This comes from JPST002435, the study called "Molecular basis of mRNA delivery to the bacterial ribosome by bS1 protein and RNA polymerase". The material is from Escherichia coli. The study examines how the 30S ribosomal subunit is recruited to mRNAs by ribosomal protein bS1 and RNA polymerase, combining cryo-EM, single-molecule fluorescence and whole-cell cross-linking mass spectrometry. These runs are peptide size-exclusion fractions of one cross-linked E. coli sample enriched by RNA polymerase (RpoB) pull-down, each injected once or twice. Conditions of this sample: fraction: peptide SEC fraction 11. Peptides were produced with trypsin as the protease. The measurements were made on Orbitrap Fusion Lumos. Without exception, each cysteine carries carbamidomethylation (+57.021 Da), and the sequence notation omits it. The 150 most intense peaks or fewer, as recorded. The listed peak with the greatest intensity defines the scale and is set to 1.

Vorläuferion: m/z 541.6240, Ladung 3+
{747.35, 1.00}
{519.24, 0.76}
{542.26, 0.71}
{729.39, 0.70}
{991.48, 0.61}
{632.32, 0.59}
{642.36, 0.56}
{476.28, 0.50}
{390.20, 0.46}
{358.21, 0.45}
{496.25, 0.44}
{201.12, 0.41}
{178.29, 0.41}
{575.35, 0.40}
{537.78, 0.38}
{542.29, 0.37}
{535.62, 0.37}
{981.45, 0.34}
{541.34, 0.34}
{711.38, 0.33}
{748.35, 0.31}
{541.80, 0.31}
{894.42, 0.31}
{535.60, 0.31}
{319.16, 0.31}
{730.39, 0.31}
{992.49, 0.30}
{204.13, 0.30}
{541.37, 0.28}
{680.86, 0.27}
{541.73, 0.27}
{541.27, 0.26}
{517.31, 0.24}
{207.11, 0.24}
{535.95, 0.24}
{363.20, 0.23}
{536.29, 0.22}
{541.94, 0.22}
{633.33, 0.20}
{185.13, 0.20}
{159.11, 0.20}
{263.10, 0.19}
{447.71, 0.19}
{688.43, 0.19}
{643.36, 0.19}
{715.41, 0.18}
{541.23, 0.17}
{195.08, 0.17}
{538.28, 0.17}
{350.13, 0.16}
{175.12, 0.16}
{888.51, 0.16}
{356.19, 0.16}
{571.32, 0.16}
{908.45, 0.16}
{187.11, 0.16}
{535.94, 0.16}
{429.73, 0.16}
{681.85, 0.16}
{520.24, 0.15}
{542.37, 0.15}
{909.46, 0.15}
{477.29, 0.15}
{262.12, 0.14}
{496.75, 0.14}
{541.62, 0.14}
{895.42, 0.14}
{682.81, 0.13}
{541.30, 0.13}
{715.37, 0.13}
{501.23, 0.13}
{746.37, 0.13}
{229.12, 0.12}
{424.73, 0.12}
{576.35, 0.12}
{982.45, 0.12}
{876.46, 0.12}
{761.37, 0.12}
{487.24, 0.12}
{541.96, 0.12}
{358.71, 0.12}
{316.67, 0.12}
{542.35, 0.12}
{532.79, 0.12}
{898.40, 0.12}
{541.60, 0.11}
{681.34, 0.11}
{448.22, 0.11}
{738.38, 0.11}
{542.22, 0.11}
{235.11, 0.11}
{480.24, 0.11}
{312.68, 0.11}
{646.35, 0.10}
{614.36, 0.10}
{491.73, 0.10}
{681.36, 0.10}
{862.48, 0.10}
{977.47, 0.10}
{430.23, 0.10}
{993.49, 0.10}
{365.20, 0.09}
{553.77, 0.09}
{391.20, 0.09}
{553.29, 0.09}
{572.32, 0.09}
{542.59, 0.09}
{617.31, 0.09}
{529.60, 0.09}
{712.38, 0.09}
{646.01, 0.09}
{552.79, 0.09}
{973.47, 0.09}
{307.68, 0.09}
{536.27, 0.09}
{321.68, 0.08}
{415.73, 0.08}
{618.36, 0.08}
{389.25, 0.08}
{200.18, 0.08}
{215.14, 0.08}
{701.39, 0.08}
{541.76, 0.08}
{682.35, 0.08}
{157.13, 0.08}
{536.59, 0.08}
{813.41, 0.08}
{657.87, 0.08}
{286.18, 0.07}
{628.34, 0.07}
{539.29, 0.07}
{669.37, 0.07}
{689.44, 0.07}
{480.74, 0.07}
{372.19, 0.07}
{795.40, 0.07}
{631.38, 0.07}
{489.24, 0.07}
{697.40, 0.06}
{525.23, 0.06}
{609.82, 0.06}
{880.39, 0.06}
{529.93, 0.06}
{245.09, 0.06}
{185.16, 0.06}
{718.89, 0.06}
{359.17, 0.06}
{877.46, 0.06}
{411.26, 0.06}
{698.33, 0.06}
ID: IKYAM[Oxidation]IGDPTGALTR, probability 0.90
Formula: C71H119N19O22S; Theoretical neutral mass: 1621.8498 Da; Error: +0.2 ppm; Matched intensity: 12%; Protein: Alkyl hydroperoxide reductase C (ahpC, P0AE10); Position in protein: 92-106; Taxon: Escherichia coli; Precursor neutral mass: 1621.850 Da
What each peak is: 175.12 y1; 358.21 y7++; 358.71 y7++ 13C; 389.25 y3; 476.28 b4; 477.29 b4 13C; 517.31 y5; 535.62 parent-H2O+++; 535.95 parent-H2O+++ 13C; 536.29 parent-H2O+++ 13C2; 541.62 parent+++; 618.36 y6; 697.40 y7-H2O; 715.41 y7; 813.41 y8-NH3; 908.45 b8; 909.46 b8 13C